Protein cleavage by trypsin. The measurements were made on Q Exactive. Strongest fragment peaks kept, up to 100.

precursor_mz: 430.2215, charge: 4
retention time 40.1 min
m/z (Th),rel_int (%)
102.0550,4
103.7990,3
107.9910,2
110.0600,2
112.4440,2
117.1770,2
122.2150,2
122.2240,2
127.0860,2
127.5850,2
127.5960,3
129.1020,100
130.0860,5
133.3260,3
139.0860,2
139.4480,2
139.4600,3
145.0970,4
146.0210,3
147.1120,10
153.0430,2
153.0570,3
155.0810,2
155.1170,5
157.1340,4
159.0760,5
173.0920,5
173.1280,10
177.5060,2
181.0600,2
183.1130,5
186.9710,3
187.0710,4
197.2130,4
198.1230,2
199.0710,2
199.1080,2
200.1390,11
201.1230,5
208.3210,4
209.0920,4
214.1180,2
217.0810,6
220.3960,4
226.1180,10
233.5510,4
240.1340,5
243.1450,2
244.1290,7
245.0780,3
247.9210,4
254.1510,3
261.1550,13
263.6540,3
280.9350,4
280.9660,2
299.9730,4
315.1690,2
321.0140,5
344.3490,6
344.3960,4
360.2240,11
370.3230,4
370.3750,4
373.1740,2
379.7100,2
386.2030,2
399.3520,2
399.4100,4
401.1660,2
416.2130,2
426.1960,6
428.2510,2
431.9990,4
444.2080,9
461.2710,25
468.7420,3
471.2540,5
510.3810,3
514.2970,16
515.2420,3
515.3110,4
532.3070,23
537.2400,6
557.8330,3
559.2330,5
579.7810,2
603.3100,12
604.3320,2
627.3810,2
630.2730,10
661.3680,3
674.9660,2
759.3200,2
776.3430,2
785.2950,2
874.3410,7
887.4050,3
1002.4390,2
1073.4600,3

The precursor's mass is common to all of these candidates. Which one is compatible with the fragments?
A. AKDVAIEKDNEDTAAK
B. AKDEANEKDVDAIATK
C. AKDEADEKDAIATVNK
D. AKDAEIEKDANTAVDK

The answer is C. How many b and y ions does each candidate match? 5 for A, 5 for B, 15 for C and 5 for D.

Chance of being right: 99%
Matched peaks:
y1 147.11
y2 261.16
y3 360.22
y4 461.27
y5 532.31
b2 200.14
b3 315.17
b4 444.21
b5 515.24
b6 630.27
b7 759.32
b8 887.41
b9 1002.44
b10 1073.46
b10++ 537.24
y1-H2O 129.10
y1-NH3 130.09
y2-H2O 243.15
y2-NH3 244.13
y5-H2O 514.30
y6-H2O 627.38
b2-NH3 183.11
b4-H2O 426.20
a4 416.21
int. KDE 373.17
int. ATVN 386.20
int. KDAI 428.25
imm. E 102.06